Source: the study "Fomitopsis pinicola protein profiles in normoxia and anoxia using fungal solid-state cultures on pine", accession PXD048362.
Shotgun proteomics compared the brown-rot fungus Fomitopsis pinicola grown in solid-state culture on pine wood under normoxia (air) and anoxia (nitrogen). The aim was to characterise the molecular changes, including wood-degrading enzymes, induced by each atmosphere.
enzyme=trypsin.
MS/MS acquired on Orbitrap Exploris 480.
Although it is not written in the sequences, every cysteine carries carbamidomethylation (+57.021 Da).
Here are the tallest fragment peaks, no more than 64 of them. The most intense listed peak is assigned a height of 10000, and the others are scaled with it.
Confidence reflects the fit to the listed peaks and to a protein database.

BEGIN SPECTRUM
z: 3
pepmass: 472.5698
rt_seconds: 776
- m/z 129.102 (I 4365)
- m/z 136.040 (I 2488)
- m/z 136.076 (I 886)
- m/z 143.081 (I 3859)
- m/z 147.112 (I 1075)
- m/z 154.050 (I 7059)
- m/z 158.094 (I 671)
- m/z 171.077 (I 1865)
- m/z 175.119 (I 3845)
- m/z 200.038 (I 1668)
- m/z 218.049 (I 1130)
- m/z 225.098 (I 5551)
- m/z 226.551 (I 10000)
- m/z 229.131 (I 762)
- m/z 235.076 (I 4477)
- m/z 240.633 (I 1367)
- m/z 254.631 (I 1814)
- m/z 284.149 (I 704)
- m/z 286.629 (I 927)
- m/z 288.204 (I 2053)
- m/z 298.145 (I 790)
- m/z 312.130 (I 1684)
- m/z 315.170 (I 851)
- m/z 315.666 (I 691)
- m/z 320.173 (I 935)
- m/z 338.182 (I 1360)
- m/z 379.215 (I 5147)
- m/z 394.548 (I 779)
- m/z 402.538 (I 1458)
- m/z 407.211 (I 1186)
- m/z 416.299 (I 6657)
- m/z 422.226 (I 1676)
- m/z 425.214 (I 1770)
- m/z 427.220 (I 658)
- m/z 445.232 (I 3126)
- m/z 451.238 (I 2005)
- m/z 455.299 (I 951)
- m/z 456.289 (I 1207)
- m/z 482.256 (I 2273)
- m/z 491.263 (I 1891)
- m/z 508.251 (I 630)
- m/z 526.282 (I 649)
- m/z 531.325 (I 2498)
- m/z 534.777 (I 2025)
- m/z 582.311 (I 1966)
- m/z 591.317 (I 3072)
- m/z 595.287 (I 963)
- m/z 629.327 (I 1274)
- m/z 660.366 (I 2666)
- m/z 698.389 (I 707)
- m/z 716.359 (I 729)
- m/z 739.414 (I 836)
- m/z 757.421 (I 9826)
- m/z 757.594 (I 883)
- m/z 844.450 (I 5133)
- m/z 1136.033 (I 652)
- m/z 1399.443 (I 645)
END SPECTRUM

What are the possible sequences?
SM[+15.9949]ISHSPEDLRK - firm, 99%

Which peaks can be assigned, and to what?
ion	m/z
y1-H2O	129.102
y1	147.112
b2-CH4SO	171.077
b2	235.076
b5++	286.629
int. SHS	312.130
int. ISH-H2O	320.173
int. ISH	338.182
y6++	379.215
y10+++	394.548
y3	416.299
int. ISHS	425.214
parent-CH4SO+++	451.238
y8-H2O++	482.256
y8++	491.263
b5-CH4SO	508.251
y4	531.325
y9++	534.777
y10-H2O++	582.311
y10++	591.317
b6-CH4SO	595.287
y5	660.366
y6-H2O	739.414
y6	757.421
y7	844.450